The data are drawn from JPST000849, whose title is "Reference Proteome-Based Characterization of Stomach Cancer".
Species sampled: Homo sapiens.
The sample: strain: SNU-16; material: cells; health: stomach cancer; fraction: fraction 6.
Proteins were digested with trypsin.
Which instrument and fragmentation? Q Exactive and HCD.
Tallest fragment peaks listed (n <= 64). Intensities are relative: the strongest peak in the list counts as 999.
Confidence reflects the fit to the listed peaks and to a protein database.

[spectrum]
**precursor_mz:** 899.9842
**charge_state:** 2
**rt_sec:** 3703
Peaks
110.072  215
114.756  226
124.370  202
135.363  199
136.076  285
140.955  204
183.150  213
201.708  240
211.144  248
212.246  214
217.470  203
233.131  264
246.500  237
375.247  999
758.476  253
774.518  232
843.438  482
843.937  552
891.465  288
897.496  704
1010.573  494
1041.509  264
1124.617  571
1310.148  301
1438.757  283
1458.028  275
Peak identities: [(110.072, "H immonium"), (136.076, "Y immonium"), (183.150, "a2"), (211.144, "b2"), (375.247, "y3"), (843.438, "y16(2+)"), (843.937, "y16(2+) 13C"), (891.465, "p-17(2+)"), (897.496, "y9"), (1010.573, "y10"), (1124.617, "y11")]
Sequences that fit:
1. IPYSDVNIGTGVAHPPR[Label:13C(6)], probability 90%
PTMs: a heavy SILAC label on R17
Formula: C74[13C]6H125N23O24
Calculated mass: 1797.9469 Da
Intensity explained: 58%
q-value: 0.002
Observed mass: 1797.954 Da
Residues the ladder does not order: Y3-V6, G9-H14, P15-R17